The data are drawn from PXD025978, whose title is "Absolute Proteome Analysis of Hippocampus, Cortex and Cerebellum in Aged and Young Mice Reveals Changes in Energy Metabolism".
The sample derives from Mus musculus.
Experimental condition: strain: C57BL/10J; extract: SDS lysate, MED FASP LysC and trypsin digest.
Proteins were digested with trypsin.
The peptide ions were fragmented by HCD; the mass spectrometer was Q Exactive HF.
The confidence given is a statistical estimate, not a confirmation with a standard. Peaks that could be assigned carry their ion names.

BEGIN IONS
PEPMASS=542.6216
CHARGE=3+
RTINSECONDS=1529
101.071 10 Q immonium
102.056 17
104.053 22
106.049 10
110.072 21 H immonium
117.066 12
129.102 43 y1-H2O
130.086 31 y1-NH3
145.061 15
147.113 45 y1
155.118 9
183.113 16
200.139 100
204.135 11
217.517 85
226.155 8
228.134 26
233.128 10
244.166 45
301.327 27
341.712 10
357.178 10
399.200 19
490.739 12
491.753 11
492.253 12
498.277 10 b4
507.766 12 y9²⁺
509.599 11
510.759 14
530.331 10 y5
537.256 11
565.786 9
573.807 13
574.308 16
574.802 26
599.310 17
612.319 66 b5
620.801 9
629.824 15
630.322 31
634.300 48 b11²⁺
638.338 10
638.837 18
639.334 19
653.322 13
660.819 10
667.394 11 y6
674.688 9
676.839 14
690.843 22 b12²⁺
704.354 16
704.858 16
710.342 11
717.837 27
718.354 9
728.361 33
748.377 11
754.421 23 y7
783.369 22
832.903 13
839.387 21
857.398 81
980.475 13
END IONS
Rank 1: NRVQNPYSHGNIVK (confidence 99%)
Modifications: none; Chemical formula: C70H112N24O21; Calculated mass: 1624.8434 Da; Precursor mass error: -0.3 ppm; Intensity explained: 26%; Cleavages seen: 8 of 13; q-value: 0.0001; Source protein: Palmitoyltransferase ZDHHC9 (Zdhhc9, P59268); Residues: 268-281; Measured neutral mass: 1624.843 Da
Probable second peptide in the scan: NLEESLHDK, charge 2, m/z 542.77; its peaks: b2 228.134, b3 357.178, y3 399.200, y6 728.361, y7 857.398